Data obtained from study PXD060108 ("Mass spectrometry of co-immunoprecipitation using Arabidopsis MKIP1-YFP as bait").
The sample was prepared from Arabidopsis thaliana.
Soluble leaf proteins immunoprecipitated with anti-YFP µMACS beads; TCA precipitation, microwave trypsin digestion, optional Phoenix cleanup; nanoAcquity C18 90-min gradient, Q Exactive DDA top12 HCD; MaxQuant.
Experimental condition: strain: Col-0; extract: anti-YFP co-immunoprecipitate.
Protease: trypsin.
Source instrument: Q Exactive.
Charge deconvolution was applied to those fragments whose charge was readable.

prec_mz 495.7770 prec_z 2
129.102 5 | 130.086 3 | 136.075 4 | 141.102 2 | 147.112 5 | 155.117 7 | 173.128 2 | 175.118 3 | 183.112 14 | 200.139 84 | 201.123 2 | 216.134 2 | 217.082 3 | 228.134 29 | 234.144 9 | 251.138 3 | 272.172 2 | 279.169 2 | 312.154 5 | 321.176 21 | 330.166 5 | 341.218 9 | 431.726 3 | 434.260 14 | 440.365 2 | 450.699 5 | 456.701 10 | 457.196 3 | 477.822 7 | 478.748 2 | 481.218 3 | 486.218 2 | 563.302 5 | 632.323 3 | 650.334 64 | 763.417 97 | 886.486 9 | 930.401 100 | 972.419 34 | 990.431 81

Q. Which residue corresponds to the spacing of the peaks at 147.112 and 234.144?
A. With a residue mass of 87.032, serine (S) matches the gap of 87.032.

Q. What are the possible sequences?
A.
1) NLISEISSK: high

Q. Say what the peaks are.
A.
y(7)	763.417
a(2)	200.139
y(6)	650.334
b(2)	228.134
y(3)	321.176
internal IS-H2O	183.112
y(4)	434.260
b(3)	341.218
y(2)	234.144
y(5)	563.302
y(1)-H2O	129.102
y(1)	147.112
internal ISE-H2O	312.154
internal ISE	330.166
internal SE	217.082
y(6)-H2O	632.323
y(1)-NH3	130.086
internal IS-CO	173.128
internal IS	201.123
y(2)-H2O	216.134

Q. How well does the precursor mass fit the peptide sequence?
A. The calculated m/z is 495.7769, so the error is +0.1 ppm.

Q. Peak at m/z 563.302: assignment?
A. m/z: 563.302 | Ion: y(5) | Description: the last 5 residues (EISSK), charge 1+